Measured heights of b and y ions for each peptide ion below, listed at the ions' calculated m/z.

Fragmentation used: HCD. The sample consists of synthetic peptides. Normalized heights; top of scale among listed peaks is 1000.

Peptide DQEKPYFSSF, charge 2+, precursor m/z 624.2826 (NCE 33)
  166.086,1000 "y1"
  244.093,420 "b2"
  253.118,690 "y2"
  340.150,60 "y3"
  373.135,210 "b3"
  454.711,20 "b7++"
  487.219,20 "y4"
  501.230,50 "b4"
  598.283,20 "b5"
  747.335,70 "y6"
  761.346,90 "b6"
  875.430,50 "y7"
  908.415,70 "b7"
  995.447,50 "b8"
  1004.472,50 "y8"
  1082.479,20 "b9"

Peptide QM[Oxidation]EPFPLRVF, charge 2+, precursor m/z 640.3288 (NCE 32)
  166.086,160 "y1"
  265.155,30 "y2"
  276.101,100 "b2"
  316.200,50 "y5++"
  405.144,60 "b3"
  421.256,100 "y3"
  438.261,50 "y7++"
  534.340,50 "y4"
  557.789,30 "b9++"
  631.393,670 "y5"
  778.461,170 "y6"
  875.514,1000 "y7"
  1004.556,320 "y8"

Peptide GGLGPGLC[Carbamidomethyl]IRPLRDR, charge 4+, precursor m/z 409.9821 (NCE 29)
  115.050,20 "b2"
  175.119,140 "y1"
  228.134,50 "b3"
  285.156,40 "b4"
  328.696,10 "y5++"
  400.233,10 "y9+++"
  419.240,140 "y10+++"
  446.247,140 "y3"
  451.591,590 "y11+++"
  463.288,10 "y7++"
  470.598,1000 "y12+++"
  508.293,10 "y13+++"
  543.303,60 "y8++"
  599.846,30 "y9++"
  628.356,170 "y10++"
  705.393,20 "y12++"